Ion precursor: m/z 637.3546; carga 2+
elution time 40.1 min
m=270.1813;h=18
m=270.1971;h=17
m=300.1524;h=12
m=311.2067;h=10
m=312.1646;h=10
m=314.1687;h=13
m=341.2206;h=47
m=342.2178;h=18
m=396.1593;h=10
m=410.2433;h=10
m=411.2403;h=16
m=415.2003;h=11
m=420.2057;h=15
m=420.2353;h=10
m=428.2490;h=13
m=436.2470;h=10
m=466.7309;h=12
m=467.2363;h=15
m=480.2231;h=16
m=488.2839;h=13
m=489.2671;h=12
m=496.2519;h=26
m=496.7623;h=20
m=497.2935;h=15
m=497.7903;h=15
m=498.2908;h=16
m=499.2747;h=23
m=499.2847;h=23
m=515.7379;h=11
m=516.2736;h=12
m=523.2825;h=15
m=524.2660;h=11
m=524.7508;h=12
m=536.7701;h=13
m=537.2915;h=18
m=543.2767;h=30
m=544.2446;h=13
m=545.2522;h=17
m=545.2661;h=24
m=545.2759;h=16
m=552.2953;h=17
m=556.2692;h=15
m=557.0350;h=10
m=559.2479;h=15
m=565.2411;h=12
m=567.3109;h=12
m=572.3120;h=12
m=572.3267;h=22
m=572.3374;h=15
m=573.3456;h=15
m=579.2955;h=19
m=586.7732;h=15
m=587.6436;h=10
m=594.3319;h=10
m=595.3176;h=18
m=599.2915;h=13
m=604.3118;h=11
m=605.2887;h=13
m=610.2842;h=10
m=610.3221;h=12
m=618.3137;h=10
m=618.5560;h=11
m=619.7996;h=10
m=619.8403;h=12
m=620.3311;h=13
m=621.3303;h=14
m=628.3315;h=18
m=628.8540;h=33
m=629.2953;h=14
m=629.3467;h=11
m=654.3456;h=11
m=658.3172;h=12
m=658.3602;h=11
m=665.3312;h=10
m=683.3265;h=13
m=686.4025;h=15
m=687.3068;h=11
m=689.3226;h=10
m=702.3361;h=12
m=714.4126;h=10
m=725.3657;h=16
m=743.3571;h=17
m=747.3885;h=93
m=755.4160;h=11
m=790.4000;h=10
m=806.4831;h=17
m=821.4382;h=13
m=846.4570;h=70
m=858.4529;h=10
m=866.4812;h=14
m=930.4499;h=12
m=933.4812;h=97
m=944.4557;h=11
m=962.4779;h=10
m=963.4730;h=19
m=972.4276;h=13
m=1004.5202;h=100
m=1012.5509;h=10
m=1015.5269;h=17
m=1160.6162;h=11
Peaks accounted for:
y4: 420.21
y7 +DVI: 747.39
y8 +V: 846.46
y9 +S: 933.48
y10 +A: 1004.52
y11^2+ +V: 552.30
y12 +G: 1160.62
b3 +LGV: 270.18
b4 +A: 341.22
b5 +S: 428.25
y5-NH3: 516.27
b5-H2O: 410.24
int IDA: 300.15
int VDV: 314.17
Match: LGVASVDVIDASK
Probability: 0.99
Calculated mass: 1272.6925 Da
Explained intensity: 30%
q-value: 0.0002
Species: Phocaeicola dorei
Observed mass: 1272.695 Da
Order not fixed by the main ion series: D7-I9, D10-K13

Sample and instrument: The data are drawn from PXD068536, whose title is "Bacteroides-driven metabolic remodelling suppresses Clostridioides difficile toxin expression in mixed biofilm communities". Organism: Phocaeicola dorei CL02T00C15. Sample conditions: strain: CL02T00C15; medium: SAB+ broth. Peptides were generated by digestion with trypsin. These spectra were measured on timsTOF Pro.